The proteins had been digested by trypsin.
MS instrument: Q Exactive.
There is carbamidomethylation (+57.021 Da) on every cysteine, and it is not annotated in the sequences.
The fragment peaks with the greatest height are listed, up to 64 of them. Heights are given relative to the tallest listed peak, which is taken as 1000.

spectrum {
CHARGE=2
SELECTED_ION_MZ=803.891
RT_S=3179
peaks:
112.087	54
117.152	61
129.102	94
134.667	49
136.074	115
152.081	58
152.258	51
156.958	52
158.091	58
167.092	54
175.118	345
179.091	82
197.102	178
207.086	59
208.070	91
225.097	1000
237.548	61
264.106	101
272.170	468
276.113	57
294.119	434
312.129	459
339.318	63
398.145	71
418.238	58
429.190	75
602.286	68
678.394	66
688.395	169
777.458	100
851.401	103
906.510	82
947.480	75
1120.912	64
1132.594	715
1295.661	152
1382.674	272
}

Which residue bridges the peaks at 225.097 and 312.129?
The gap amounts to 87.032; the matching residue is serine (S) at residue mass 87.032.

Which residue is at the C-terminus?
Arginine, i.e. R.

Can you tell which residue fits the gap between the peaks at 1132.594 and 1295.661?
Between the peaks lies a gap of 163.067, matching tyrosine (Y), for which the residue mass is 163.063.

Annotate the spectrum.
175.118 is y1 +R, 418.238 is y4 +VSG, 678.394 is y6 +FI, 777.458 is y7 +V, 906.510 is y8 +E, 1132.594 is y10 +PE, 1295.661 is y11 +Y, 1382.674 is y12 +S, 225.097 is b2 +SH, 312.129 is b3 +S, 158.091 is y1-NH3, 207.086 is b2-H2O, 294.119 is b3-H2O, 197.102 is a2, 112.087 is immonium R-NH3, 136.074 is immonium Y

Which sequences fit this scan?
SHSYPEEVFIVSGR
Assignment confidence: confident, 99%
Other contenders: none in contention

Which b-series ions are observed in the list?
b2 and b3.